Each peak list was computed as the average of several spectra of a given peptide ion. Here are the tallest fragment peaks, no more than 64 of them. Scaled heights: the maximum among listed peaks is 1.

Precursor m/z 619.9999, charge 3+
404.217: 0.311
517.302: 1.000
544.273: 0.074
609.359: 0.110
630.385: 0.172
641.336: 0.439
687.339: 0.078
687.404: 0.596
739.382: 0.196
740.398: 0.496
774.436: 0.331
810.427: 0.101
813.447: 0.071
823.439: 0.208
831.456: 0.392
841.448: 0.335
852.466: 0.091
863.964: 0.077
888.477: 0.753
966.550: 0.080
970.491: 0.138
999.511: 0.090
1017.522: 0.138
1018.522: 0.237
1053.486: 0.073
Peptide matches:
1. MGGAKPVVTEGGSGIITAGR: almost certain
Chemical formula: C78H136N24O26S; Monoisotopic mass: 1856.9778 Da; Intensity explained: 84%; Bonds covered: 11 of 19; Order not shown by the fragments: G2-V7, T17-R20
Explained peaks:
404.22,y4
517.30,y5
630.39,y6
687.40,y7
774.44,y8
831.46,y9
888.48,y10
1017.52,y11
863.96,y19^2+
641.34,b7
740.40,b8
841.45,b9
970.49,b10
813.45,y9-18
999.51,y11-18
823.44,b9-18

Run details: Biological source: Zea mays. Frag. method: CID.